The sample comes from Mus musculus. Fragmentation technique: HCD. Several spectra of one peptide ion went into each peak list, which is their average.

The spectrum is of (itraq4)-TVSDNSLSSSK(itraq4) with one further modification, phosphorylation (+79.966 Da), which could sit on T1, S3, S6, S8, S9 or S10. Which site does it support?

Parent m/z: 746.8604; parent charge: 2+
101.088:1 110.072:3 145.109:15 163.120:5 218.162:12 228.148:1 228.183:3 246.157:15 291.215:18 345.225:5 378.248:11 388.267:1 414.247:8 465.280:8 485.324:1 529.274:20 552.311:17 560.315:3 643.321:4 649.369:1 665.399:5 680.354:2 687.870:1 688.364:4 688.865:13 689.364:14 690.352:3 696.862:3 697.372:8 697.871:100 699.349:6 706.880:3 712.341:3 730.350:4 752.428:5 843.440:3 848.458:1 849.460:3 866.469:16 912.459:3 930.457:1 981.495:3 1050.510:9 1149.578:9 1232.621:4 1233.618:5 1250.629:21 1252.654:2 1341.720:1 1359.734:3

Position of the modification: S3. Written out: (itraq4)-TVS(ph)DNSLSSSK(itraq4). Localization to S3 is in line with b1 at 246.157 and b2 at 345.225; localization to T1 is not. Placement on S3 fits y6 at 752.428, y7 at 866.469 and y8 at 981.495; placement on S6 does not. Checked against y4 at 552.311, y6 at 752.428 and y7 at 866.469: S3 fits, no fit for S8.

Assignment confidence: very high, 99%
Assigned peaks:
291.215 y1
378.248 y2
465.280 y3
552.311 y4
665.399 y5
752.428 y6
866.469 y7
981.495 y8
246.157 b1
345.225 b2
848.458 y7-H2O
1050.510 y9-H3PO4
1149.578 y10-H3PO4
414.247 b3-H3PO4
529.274 b4-H3PO4
643.321 b5-H3PO4
730.350 b6-H3PO4
843.440 b7-H3PO4
930.457 b8-H3PO4
218.162 a1
697.871 precursor-H3PO4^2
145.109 cleaved tag